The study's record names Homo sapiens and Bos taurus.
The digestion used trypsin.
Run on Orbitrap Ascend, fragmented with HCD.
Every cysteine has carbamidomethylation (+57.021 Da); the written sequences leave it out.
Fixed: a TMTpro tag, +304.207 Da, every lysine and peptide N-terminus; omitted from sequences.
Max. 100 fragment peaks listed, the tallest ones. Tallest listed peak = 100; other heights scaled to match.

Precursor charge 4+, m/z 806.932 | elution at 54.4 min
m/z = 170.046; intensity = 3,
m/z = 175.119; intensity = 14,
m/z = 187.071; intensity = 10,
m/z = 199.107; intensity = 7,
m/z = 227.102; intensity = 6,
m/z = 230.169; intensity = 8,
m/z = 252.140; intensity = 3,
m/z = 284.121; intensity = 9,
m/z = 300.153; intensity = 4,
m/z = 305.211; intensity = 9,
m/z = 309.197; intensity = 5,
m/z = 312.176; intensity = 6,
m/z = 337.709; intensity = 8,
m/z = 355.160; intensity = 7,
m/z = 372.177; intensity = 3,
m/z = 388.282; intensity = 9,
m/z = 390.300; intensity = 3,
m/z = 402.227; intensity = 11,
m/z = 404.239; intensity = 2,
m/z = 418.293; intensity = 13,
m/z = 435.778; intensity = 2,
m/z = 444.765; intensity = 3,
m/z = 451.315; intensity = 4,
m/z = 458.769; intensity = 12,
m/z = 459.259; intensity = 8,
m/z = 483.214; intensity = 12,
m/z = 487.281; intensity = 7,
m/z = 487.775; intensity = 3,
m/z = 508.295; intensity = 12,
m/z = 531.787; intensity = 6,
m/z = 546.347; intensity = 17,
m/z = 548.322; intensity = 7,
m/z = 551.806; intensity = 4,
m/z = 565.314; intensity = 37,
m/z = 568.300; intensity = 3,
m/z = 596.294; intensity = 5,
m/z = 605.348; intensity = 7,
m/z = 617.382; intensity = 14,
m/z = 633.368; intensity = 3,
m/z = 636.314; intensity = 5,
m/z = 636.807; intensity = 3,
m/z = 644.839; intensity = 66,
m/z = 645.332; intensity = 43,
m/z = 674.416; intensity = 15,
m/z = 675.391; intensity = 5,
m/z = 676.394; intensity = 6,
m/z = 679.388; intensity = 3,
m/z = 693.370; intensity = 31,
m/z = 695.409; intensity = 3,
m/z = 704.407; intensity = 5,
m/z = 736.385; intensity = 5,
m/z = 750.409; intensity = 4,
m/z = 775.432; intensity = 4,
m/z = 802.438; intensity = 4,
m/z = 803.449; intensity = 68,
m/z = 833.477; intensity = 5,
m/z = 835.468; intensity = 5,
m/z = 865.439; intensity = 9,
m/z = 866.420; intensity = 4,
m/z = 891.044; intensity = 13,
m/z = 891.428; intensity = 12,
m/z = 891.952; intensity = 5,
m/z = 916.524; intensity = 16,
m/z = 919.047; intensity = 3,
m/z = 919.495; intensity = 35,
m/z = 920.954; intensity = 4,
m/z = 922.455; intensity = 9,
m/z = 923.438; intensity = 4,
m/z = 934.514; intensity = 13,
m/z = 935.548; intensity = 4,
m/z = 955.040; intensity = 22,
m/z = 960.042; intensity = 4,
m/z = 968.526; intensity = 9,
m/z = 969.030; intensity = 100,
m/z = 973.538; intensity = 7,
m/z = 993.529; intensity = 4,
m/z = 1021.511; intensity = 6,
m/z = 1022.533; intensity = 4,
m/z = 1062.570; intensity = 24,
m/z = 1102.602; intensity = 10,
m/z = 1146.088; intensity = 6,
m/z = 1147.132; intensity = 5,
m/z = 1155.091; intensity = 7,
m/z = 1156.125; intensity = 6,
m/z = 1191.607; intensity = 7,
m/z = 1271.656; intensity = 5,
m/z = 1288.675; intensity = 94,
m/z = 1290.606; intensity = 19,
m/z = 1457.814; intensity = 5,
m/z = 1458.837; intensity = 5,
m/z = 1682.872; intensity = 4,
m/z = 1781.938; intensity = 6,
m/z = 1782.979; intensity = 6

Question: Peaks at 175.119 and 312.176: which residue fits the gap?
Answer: Taking the difference yields 137.057, in agreement with histidine (H), residue mass 137.059.

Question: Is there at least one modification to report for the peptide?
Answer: No modification to report.

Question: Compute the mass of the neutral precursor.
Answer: From (m/z − 1.00728) × 4 we get 3223.699 Da.

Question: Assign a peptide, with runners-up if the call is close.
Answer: IQAGEIGEMKDGVPEGAQLQGPVHR
Match confidence: very high

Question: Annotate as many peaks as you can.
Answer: b(13)²⁺ = 969.030, y(12) = 1288.675, b(5) = 803.449, y(12)²⁺ = 644.839, y(5) = 565.314, b(12)²⁺ = 919.495, y(6) = 693.370, y(10) = 1062.570, b(2) = 546.347, b(6) = 916.524, b(4) = 674.416, y(1) = 175.119, b(3) = 617.382, b(1) = 418.293, y(8) = 934.514, y(4) = 508.295, internal PEGAQ = 483.214, internal GE = 187.071, b(8) = 1102.602, internal PEG = 284.121, cleaved tag = 305.211, y(8)-NH3²⁺ = 459.259, internal PE-CO = 199.107, y(19)²⁺ = 1155.091, internal PEGA = 355.160, b(7) = 973.538, y(11) = 1191.607, y(2) = 312.176, internal PE = 227.102, y(10)²⁺ = 531.787, y(19)-H2O²⁺ = 1146.088, b(10)²⁺ = 833.477, y(12)-NH3 = 1271.656, y(12)-NH3²⁺ = 636.314, b(13)-H2O²⁺ = 960.042, internal GEMK = 750.409, precursor-H2O⁴⁺ = 802.438, internal GEI = 300.153, a(1) = 390.300